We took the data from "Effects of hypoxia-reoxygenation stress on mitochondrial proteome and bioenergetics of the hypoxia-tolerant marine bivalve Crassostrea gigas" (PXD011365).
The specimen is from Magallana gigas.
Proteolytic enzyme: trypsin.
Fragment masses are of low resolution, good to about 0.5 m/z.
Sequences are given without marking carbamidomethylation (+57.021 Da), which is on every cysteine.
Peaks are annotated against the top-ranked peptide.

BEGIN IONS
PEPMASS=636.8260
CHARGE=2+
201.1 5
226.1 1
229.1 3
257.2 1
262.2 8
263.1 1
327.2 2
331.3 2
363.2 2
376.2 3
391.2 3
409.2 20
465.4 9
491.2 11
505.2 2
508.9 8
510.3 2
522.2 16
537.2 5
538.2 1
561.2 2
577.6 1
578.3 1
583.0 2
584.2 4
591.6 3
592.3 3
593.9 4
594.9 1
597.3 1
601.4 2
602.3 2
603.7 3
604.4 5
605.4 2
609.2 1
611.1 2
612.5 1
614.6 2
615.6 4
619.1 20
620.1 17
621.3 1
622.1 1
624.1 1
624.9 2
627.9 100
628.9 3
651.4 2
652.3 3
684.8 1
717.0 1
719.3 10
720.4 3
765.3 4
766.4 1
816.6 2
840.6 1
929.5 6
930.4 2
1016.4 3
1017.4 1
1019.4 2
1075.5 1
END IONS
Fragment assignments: y2 at 262.2, y3 at 363.2, y4 at 491.2, y5 at 604.4, y6 at 719.3, y8 at 929.5, y8^2 at 465.4, y9 at 1016.4, y9^2 at 508.9, b3-17 at 327.2, b5-17 at 537.2, b6-17 at 652.3, b7-17 at 765.3, a2 at 229.1, prec-18^2 at 627.9, b5-17 isotope at 538.2, y5 isotope at 605.4, y6 isotope at 720.4, b7-17 isotope at 766.4, y8 isotope at 930.4, y9 isotope at 1017.4
Match: QQSPIDIQTDK [0.99]
Mods: none
Elemental formula: C53H89N15O21
Calculated monoisotopic mass: 1271.6357 Da
Precursor mass error: +1.3 ppm
Neutral mass: 1271.637 Da
Order not fixed by the main ion series: P4-I5, D10-K11